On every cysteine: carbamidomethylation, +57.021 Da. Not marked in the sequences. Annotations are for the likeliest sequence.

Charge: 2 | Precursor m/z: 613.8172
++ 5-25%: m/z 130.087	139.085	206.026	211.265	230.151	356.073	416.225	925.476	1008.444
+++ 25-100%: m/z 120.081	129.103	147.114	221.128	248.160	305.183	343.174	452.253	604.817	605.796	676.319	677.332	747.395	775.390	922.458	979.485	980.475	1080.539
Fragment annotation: immonium F (120.081), y1-H2O (129.103), y1-NH3 (130.087), y1 (147.114), y2-H2O (230.151), y2 (248.160), y3 (305.183), b3 (343.174), y4 (452.253), precursor-H2O²⁺ (604.817), b5 (676.319), a6 (747.395), b6 (775.390), b7 (922.458), b8 (979.485), b9 (1080.539)
Peptide candidates:
* RADFWVFGTK (very high, 99%)
Explained intensity: 73%; Bonds covered: 6 of 9; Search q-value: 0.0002; Protein: DNA, SC001 (AO090001000186, Q2UNY1); Position in protein: 56-65; Organism: Aspergillus oryzae; Order taken from the database: R1-D3, F4-W5

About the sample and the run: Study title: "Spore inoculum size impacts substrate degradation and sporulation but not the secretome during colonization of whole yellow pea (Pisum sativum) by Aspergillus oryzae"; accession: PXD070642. Species listed for the study: Lathyrus oleraceus and Aspergillus oryzae RIB40. The study asks how spore inoculum size affects solid-state fermentation of whole yellow pea by Aspergillus oryzae, grown for 7 days. Aqueous extracts of colonized peas from different inoculum sizes were compared by secretome proteomics, alongside enzyme assays, colonization, biomass loss and sporulation. The sample: material: aqueous extract of colonized pea; time: 7 days; medium: whole yellow pea (solid-state fermentation). The sample was digested using trypsin. Instrument = Orbitrap Exploris 480.